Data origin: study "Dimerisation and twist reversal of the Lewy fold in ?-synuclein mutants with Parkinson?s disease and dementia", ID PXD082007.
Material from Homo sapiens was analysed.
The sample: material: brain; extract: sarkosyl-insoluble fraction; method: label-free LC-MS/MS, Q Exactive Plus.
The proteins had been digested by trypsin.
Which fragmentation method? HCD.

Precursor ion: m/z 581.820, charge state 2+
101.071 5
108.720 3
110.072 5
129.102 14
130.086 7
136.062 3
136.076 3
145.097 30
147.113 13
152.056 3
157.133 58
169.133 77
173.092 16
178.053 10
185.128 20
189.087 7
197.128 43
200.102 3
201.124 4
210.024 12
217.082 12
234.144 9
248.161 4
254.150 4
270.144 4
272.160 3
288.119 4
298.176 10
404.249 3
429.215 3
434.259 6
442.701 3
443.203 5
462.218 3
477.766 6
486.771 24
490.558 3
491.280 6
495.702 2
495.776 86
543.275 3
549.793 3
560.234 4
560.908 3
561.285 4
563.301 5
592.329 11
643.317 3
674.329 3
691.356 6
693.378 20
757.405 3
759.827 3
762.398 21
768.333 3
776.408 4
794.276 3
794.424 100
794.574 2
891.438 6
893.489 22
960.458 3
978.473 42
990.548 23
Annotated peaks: 129.102 (y1-H2O+) | 130.086 (y1-NH3+) | 145.097 (a2+) | 147.113 (y1+) | 169.133 (internal PV-CO) | 173.092 (b2+) | 189.087 (internal TS) | 197.128 (internal PV) | 201.124 (internal VT) | 234.144 (y2+) | 270.144 (b3+) | 298.176 (internal PVT) | 404.249 (y4+) | 486.771 (y10-H2O++) | 491.280 (y5+) | 495.776 (y10++) | 592.329 (y6+) | 693.378 (y7+) | 776.408 (y8-H2O+) | 794.424 (y8+) | 893.489 (y9+) | 990.548 (y10+)
Top candidate: TAPVTTTSAVSK (almost certain)
Calculated mass: 1161.6241 Da
Cleavages seen: 9 of 11
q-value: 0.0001
Protein: Protein piccolo (PCLO, Q9Y6V0)
Position in protein: 663-674
Measured neutral mass: 1161.625 Da
Order taken from the database: T1-A2, A9-V10